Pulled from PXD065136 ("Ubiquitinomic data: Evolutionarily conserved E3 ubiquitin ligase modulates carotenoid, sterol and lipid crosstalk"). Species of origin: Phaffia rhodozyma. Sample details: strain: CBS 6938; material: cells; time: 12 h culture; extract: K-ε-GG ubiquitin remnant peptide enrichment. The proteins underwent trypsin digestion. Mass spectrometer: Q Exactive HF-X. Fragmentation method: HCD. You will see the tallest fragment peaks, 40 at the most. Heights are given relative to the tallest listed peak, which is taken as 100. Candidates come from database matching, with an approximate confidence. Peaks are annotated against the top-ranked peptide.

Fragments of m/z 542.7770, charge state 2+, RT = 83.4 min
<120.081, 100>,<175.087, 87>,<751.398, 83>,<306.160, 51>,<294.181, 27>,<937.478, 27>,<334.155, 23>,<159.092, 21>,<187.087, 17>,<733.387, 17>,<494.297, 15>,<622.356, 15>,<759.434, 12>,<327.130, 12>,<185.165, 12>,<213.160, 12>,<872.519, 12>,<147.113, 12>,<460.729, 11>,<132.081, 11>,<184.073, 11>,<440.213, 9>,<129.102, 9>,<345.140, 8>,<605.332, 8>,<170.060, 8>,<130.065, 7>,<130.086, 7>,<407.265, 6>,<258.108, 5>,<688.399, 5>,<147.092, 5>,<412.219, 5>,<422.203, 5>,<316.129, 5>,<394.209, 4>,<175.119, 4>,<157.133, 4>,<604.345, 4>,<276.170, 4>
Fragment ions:
147.113,y1
294.181,y2
407.265,y3
494.297,y4
622.356,y5
751.398,y6
937.478,y7
334.155,b2
129.102,y1-H2O
130.086,y1-NH3
276.170,y2-H2O
604.345,y5-H2O
605.332,y5-NH3
733.387,y6-H2O
460.729,y7-NH3 2+
306.160,a2
258.108,int EQ
316.129,int WE
327.130,int EQS-H2O
345.140,int EQS
120.081,immonium F
159.092,immonium W
Candidates:
#1 FWEQSIFK (very strong)
PTMs: none
Precursor mass error: +0.5 ppm
Neutral mass: 1083.539 Da
Order not fixed by the main ion series: none